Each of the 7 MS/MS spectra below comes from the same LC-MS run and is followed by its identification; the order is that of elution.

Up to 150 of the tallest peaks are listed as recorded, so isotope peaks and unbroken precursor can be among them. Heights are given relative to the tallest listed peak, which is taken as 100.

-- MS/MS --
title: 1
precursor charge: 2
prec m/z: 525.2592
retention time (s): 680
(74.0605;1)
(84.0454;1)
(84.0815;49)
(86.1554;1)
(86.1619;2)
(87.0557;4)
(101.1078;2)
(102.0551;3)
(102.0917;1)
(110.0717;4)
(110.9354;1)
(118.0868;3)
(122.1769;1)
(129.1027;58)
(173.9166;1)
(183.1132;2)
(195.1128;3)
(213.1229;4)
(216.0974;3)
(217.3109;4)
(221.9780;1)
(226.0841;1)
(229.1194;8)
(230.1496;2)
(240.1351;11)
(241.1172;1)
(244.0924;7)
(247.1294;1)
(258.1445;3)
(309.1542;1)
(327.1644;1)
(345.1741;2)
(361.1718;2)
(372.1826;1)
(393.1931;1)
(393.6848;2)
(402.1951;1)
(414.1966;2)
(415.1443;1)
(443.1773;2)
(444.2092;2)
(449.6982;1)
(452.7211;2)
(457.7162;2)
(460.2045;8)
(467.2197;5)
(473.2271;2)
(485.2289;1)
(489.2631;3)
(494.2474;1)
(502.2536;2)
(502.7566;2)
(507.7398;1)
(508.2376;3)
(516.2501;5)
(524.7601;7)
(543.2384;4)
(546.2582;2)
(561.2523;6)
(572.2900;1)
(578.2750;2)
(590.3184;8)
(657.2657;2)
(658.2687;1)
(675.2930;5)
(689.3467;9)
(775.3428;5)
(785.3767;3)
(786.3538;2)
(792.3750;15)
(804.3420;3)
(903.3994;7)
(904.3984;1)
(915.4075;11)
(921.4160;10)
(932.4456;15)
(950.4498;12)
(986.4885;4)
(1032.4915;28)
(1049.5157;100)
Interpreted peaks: 118.0868 = y1+, 247.1294 = y2+, 361.1718 = y3+, 489.2631 = y4+, 590.3184 = y5+, 792.3750 = y7+, 921.4160 = y8+, 258.1445 = b2+, 345.1741 = b3+, 460.2045 = b4+, 561.2523 = b5+, 689.3467 = b6+, 402.1951 = b7++, 229.1194 = y2-H2O+, 775.3428 = y7-NH3+, 903.3994 = y8-H2O+, 240.1351 = b2-H2O+, 241.1172 = b2-NH3+, 327.1644 = b3-H2O+, 443.1773 = b4-NH3+, 543.2384 = b5-H2O+, 785.3767 = b7-H2O+, 393.1931 = b7-H2O++, 393.6848 = b7-NH3++, 915.4075 = b8-NH3+, 457.7162 = b8-H2O++, 101.1078 = a1+, 230.1496 = a2+, 516.2501 = p-H2O++, 1049.5157 = p+, 74.0605 = immonium T, 84.0454 = immonium E-H2O, 84.0815 = immonium K-NH3, 87.0557 = immonium N, 102.0551 = immonium E, 904.3984 = y8-H2O+ isotope
Candidate: KESDTKNEV, 0.99
Share of listed intensity explained: 59%
Order not shown by the fragments: none

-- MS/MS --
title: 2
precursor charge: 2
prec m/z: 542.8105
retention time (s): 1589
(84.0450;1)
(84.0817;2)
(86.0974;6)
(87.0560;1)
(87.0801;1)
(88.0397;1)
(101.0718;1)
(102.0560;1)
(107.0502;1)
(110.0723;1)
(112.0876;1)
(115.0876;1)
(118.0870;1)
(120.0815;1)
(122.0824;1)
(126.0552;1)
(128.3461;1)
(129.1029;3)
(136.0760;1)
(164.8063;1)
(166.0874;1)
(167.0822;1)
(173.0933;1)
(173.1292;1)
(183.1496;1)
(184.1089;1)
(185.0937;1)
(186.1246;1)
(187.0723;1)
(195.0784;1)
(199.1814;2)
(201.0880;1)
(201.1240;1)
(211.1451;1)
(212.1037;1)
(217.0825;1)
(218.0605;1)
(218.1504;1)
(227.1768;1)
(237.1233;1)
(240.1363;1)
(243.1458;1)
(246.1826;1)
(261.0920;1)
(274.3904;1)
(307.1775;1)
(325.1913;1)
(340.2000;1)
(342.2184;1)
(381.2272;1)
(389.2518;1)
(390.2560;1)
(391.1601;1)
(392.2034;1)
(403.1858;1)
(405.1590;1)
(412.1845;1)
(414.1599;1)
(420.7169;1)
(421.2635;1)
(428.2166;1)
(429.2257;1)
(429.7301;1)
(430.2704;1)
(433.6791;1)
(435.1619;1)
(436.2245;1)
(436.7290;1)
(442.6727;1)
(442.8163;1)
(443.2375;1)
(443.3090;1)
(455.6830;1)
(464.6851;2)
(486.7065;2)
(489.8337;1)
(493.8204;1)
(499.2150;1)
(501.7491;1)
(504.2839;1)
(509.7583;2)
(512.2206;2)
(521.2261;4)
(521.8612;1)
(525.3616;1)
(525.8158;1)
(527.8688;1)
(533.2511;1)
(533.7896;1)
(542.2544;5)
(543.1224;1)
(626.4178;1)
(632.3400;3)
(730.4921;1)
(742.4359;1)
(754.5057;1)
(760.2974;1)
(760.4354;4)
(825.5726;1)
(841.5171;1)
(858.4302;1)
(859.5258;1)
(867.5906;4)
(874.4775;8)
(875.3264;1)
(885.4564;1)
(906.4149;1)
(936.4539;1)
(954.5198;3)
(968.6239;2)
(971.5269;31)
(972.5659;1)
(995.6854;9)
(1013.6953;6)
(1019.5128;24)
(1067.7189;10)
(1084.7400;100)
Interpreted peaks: 389.2518 = y3+, 504.2839 = y4+, 632.3400 = y5+, 760.4354 = y6+, 874.4775 = y7+, 971.5269 = y8+, 211.1451 = b2+, 325.1913 = b3+, 429.2257 = y7-NH3++, 307.1775 = b3-H2O+, 183.1496 = a2+, 340.2000 = int(PNK), 84.0450 = immonium Q-NH3, 84.0817 = immonium K-NH3, 86.0974 = immonium L/I, 87.0560 = immonium N, 88.0397 = immonium D, 101.0718 = immonium Q, 112.0876 = immonium R-NH3, 390.2560 = y3+ isotope
Candidate: IPNKQDRTL, 0.99
Share of listed intensity explained: 21%
Order not shown by the fragments: R7-L9

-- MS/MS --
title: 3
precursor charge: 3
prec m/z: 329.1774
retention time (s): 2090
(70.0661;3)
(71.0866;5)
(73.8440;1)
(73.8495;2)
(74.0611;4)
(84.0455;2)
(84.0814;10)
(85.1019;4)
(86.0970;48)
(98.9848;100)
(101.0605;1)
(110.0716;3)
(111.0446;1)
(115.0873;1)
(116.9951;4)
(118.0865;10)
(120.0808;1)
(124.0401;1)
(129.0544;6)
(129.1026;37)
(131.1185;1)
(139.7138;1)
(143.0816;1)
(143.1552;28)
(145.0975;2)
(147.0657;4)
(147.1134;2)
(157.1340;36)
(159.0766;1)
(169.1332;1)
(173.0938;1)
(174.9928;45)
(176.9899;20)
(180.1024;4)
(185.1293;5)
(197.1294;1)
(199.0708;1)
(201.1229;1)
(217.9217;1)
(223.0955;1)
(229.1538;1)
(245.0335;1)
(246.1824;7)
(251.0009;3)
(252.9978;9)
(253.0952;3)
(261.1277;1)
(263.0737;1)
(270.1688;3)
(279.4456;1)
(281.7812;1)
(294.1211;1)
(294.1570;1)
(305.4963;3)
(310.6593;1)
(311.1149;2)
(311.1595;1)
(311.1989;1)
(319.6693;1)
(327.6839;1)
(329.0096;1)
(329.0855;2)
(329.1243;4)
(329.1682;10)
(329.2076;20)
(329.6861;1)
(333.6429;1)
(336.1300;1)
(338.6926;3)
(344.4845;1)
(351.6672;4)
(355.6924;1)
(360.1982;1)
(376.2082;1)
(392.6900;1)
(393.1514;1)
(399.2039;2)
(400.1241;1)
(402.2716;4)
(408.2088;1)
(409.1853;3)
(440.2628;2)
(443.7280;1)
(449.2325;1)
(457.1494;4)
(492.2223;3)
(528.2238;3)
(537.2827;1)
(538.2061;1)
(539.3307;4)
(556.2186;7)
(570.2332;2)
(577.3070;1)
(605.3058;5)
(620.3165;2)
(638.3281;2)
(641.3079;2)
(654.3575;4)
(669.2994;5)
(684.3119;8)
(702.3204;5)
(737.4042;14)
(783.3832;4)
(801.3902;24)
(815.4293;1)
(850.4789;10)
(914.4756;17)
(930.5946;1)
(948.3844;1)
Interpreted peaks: 118.0865 = y1+, 246.1824 = y2+, 402.2716 = y4+, 539.3307 = y5+, 270.1688 = y5++, 654.3575 = y6+, 801.3902 = y7+, 914.4756 = y8+, 305.4963 = y8+++, 185.1293 = b2+, 229.1538 = y2-NH3+, 783.3832 = y7-H2O+, 392.6900 = y7-NH3++, 850.4789 = y8-CH4SO+, 449.2325 = y8-NH3++, 157.1340 = a2+, 294.1570 = int(HGV), 409.1853 = int(DHGV), 457.1494 = int(M[Oxidation]DHG), 84.0814 = immonium K-NH3, 86.0970 = immonium L/I, 110.0716 = immonium H
Candidate: ALM[Oxidation]DHGVKV, 0.99
Share of listed intensity explained: 32%
Order not shown by the fragments: G6-V7

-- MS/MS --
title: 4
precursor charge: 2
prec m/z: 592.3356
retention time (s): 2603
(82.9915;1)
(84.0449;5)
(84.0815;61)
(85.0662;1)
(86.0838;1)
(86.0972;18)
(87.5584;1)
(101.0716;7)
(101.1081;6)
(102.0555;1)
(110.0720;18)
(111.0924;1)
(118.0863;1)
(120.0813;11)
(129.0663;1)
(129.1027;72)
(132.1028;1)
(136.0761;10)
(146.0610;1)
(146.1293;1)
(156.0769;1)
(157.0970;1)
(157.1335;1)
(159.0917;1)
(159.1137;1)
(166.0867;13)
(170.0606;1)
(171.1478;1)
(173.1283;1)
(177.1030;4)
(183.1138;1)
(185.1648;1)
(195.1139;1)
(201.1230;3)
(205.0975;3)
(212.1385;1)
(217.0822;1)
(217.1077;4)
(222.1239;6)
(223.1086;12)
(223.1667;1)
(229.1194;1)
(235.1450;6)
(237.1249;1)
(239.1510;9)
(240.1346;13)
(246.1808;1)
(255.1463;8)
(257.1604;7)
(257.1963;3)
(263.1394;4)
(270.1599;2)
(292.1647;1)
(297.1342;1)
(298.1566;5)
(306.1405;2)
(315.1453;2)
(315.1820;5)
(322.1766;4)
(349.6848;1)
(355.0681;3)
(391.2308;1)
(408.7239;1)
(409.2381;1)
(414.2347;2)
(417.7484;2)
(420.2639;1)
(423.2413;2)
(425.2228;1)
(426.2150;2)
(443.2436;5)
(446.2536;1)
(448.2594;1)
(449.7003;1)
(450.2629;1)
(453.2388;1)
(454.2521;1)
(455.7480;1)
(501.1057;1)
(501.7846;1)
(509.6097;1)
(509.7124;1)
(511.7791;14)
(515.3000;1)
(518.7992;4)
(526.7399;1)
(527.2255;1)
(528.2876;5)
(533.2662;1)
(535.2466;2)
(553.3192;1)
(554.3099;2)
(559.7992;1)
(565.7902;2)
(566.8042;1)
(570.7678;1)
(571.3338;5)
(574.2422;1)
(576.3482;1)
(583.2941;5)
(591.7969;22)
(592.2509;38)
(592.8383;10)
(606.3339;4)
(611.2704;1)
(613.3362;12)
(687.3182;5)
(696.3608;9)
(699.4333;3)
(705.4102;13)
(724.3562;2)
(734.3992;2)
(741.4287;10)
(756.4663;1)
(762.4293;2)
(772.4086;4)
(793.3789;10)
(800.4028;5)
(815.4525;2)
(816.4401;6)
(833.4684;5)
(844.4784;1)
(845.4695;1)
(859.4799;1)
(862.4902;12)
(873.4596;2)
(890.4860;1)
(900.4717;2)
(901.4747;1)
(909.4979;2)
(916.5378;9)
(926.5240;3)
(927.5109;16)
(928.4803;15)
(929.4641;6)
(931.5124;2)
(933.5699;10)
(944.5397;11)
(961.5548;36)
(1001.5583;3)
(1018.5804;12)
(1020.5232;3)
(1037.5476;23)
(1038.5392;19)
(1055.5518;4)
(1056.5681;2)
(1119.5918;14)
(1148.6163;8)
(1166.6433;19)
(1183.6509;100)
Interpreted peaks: 166.0867 = y1+, 223.1086 = y2+, 322.1766 = y3+, 613.3362 = y5+, 741.4287 = y6+, 927.5109 = y7+, 1055.5518 = y8+, 528.2876 = y8++, 257.1604 = b2+, 443.2436 = b3+, 571.3338 = b4+, 699.4333 = b5+, 862.4902 = b6+, 961.5548 = b7+, 1018.5804 = b8+, 205.0975 = y2-H2O+, 455.7480 = y7-NH3++, 239.1510 = b2-H2O+, 240.1346 = b2-NH3+, 425.2228 = b3-H2O+, 426.2150 = b3-NH3+, 553.3192 = b4-H2O+, 554.3099 = b4-NH3+, 844.4784 = b6-H2O+, 845.4695 = b6-NH3+, 423.2413 = b6-NH3++, 944.5397 = b7-NH3+, 1001.5583 = b8-NH3+, 101.1081 = a1+, 933.5699 = a7+, 420.2639 = int(KKY), 448.2594 = int(KYVG), 84.0449 = immonium Q-NH3, 84.0815 = immonium K-NH3, 101.0716 = immonium Q, 120.0813 = immonium F, 136.0761 = immonium Y, 159.0917 = immonium W
Candidate: KQWKKYVGF, 0.99
Share of listed intensity explained: 34%
Order not shown by the fragments: none

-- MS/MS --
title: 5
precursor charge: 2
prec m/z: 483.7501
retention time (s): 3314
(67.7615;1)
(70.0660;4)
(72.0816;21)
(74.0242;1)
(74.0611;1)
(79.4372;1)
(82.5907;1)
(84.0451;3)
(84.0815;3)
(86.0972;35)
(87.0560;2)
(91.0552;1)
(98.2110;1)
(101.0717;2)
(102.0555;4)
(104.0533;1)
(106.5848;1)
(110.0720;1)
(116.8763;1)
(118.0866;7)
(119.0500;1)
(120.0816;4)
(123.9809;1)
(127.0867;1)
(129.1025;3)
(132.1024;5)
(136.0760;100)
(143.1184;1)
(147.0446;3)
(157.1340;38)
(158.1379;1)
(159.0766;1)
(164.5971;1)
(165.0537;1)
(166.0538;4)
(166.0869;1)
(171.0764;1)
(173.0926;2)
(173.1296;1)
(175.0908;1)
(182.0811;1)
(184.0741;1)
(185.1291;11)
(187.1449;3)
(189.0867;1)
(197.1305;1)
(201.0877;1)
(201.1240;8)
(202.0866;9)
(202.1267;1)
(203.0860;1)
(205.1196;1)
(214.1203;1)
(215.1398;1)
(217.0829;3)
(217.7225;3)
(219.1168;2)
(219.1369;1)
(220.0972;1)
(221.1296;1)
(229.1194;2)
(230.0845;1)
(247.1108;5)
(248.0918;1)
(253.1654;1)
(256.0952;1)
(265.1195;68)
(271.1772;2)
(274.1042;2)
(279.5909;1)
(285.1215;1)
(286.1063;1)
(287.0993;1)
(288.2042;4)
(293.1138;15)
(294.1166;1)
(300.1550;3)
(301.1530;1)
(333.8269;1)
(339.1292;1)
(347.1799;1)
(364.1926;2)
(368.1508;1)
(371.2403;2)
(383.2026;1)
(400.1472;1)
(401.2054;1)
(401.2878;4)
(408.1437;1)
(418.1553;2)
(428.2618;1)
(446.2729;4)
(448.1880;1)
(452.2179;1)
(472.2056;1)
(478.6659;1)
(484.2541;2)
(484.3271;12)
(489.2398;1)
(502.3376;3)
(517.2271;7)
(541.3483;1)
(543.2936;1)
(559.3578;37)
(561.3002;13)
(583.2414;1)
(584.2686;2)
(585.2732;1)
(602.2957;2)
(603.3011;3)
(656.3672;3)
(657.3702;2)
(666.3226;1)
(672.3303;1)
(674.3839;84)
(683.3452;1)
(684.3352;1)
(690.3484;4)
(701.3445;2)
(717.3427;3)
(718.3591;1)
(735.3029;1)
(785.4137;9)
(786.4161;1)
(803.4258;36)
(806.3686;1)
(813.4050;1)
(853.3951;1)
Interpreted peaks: 132.1024 = y1+, 288.2042 = y2+, 401.2878 = y3+, 502.3376 = y4+, 559.3578 = y5+, 674.3839 = y6+, 803.4258 = y7+, 293.1138 = b2+, 408.1437 = b3+, 271.1772 = y2-NH3+, 484.3271 = y4-H2O+, 541.3483 = y5-H2O+, 785.4137 = y7-H2O+, 265.1195 = a2+, 159.0766 = int(GT), 187.1449 = int(TI-CO), 197.1305 = int(TI-H2O), 215.1398 = int(TI), 256.0952 = int(DGT-H2O), 274.1042 = int(DGT), 371.2403 = int(TIR), 428.2618 = int(GTIR), 74.0611 = immonium T, 84.0451 = immonium E-H2O, 86.0972 = immonium L/I, 102.0555 = immonium E, 136.0760 = immonium Y, 294.1166 = b2+ isotope, 786.4161 = y7-H2O+ isotope
Candidate: YEDGTIRI, 0.99
Share of listed intensity explained: 64%
Order not shown by the fragments: none

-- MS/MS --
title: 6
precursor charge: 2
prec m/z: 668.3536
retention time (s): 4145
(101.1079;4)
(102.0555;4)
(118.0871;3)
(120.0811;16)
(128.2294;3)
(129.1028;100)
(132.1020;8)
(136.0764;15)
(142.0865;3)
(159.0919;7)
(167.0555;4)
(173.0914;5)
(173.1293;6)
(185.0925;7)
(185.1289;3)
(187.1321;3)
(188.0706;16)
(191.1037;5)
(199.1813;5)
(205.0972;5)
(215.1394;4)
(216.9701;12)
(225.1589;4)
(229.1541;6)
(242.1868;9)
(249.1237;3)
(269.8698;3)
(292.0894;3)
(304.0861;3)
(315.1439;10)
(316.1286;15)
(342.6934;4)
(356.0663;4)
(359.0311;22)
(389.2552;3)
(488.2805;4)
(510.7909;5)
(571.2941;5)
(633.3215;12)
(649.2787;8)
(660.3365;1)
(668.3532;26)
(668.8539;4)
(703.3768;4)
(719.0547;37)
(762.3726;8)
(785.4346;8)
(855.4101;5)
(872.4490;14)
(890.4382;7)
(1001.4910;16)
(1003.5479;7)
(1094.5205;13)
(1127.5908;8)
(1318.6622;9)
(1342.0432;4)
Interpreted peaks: 205.0972 = y1+, 703.3768 = y5+, 1094.5205 = y8+, 242.1868 = b2+, 389.2552 = b3+, 633.3215 = b5+, 1003.5479 = b8+, 315.1439 = y2-H2O+, 316.1286 = y2-NH3+, 225.1589 = b2-NH3+, 872.4490 = b7-H2O+, 101.1079 = a1+, 668.3532 = p++, 102.0555 = immonium E, 120.0811 = immonium F, 159.0919 = immonium W, 668.8539 = p++ isotope
Candidate: KLFEDKELQW, 0.99
Share of listed intensity explained: 30%
Order not shown by the fragments: K1-L2, E4-D5, K6-L8

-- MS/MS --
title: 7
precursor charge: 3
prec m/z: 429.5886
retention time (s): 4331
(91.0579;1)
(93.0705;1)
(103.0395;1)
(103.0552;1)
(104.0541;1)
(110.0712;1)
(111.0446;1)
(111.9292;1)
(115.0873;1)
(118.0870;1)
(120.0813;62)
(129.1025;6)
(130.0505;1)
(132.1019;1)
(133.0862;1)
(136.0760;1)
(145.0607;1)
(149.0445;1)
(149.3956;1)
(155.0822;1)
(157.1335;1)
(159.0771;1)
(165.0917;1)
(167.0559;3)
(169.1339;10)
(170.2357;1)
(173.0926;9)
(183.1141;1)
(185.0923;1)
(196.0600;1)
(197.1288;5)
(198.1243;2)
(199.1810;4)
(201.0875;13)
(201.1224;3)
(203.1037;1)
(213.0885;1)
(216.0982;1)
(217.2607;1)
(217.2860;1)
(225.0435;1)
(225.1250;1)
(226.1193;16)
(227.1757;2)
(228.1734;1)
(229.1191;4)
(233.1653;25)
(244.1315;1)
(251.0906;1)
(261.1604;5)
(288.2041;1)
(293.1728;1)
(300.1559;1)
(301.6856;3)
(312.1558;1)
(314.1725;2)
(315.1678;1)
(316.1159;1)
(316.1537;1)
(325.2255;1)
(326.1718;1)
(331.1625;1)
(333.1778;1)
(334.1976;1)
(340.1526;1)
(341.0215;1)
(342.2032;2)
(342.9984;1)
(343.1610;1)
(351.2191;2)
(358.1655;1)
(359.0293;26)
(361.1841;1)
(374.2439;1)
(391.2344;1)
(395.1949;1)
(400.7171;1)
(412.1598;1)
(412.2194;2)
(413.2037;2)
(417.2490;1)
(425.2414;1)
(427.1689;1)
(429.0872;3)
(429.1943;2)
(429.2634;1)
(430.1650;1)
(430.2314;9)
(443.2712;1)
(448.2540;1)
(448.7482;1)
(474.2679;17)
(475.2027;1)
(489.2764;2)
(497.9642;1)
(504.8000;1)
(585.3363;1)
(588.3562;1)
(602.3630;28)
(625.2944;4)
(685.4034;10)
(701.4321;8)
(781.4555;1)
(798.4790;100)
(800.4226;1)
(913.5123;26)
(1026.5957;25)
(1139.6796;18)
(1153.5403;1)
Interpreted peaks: 132.1019 = y1+, 288.2041 = y2+, 417.2490 = y3+, 474.2679 = y4+, 602.3630 = y5+, 301.6856 = y5++, 701.4321 = y6+, 351.2191 = y6++, 798.4790 = y7+, 913.5123 = y8+, 1026.5957 = y9+, 1139.6796 = y10+, 261.1604 = b2+, 374.2439 = b3+, 489.2764 = b4+, 585.3363 = y5-NH3+, 293.1728 = y5-NH3++, 781.4555 = y7-NH3+, 391.2344 = y7-NH3++, 448.2540 = y8-H2O++, 448.7482 = y8-NH3++, 504.8000 = y9-H2O++, 233.1653 = a2+, 169.1339 = int(PV-CO), 185.0923 = int(DP-CO), 197.1288 = int(PV), 199.1810 = int(LL-CO), 201.1224 = int(LD-CO), 213.0885 = int(DP), 227.1757 = int(LL), 228.1734 = int(VK), 229.1191 = int(LD), 312.1558 = int(DPV), 315.1678 = int(KGE), 325.2255 = int(PVK), 326.1718 = int(LDP), 342.2032 = int(LLD), 425.2414 = int(LDPV), 120.0813 = immonium F
Candidate: FLLDPVKGERL, 0.99
Share of listed intensity explained: 73%
Order not shown by the fragments: none

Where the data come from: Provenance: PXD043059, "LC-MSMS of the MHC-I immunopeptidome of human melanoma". The sample was prepared from Homo sapiens. Sample details: extract: MHC class I immunoprecipitated peptides. No enzymatic digestion preceded the measurement of these peptides. The instrument used was orbitrap.